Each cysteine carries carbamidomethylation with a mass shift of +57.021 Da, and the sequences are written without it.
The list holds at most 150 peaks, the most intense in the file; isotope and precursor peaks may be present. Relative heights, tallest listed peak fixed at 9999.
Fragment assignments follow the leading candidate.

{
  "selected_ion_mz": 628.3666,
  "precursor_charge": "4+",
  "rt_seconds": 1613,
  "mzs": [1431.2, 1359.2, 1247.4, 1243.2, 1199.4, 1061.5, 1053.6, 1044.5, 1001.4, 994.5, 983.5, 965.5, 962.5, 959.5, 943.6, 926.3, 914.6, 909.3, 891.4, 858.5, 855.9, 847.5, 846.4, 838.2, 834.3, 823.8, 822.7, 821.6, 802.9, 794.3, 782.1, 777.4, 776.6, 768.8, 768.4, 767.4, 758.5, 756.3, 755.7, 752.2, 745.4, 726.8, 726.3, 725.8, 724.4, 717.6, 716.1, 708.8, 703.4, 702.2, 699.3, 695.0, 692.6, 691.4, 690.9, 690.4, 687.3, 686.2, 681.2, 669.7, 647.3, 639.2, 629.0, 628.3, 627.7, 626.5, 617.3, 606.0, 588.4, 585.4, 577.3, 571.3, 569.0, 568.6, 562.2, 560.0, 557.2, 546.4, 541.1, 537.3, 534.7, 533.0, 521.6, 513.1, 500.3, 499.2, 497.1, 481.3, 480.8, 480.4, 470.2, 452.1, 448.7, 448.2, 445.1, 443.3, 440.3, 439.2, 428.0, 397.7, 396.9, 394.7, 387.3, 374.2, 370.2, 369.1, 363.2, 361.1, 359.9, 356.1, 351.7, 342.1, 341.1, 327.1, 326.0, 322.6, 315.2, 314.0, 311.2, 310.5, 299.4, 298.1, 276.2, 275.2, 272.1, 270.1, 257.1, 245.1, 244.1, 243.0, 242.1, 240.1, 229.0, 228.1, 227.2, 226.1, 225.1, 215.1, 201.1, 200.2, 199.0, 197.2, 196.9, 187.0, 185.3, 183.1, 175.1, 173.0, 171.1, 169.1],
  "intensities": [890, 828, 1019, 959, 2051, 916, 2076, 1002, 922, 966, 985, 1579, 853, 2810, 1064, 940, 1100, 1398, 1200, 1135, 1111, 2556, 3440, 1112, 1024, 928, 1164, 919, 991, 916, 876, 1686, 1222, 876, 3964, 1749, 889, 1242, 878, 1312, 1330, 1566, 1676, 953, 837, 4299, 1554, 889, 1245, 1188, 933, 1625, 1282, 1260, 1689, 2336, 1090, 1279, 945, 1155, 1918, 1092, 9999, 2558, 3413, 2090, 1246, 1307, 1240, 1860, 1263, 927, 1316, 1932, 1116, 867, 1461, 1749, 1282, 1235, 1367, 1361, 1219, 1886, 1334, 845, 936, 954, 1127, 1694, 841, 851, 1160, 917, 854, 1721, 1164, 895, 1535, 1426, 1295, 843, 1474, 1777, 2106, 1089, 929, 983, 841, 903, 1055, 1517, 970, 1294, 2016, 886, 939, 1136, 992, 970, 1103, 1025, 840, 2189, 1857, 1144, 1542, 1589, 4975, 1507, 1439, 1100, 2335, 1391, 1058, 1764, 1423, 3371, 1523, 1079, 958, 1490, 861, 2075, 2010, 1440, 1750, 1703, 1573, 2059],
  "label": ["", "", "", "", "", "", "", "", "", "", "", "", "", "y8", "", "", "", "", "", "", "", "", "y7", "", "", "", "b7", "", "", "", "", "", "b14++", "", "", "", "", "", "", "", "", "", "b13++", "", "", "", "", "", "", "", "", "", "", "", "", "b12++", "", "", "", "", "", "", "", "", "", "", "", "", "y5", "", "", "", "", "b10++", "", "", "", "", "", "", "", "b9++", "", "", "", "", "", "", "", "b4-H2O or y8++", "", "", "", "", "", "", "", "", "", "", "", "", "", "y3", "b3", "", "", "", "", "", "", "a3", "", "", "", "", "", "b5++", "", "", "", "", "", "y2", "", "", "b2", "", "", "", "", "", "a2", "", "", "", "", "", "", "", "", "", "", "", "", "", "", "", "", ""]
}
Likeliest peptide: KKLQKPVEIAEDATLEETLVKK (99%)
Calculated mass: 2509.4367 Da; Precursor error: +0.2 ppm; Matched intensity: 14%; Measured neutral mass: 2509.437 Da; Order not fixed by the main ion series: Q4-K5, P6-V7, E8-I9, E11-D12, T18-L19

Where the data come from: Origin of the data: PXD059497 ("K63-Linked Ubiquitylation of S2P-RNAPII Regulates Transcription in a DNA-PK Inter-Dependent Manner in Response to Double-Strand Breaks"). The sample was obtained from Homo sapiens. Recorded for this sample: strain: U2OS; material: cell lysate immunoprecipitate; treatment: neocarzinostatin; time: 2 h; antibody: S2P-RNAPII; extract: immunoprecipitation, on-bead digestion. The proteins had been digested by trypsin. Peptides were fragmented with HCD and the spectra were recorded on Orbitrap Fusion Lumos. Expect fragment mass errors of up to 0.5 m/z.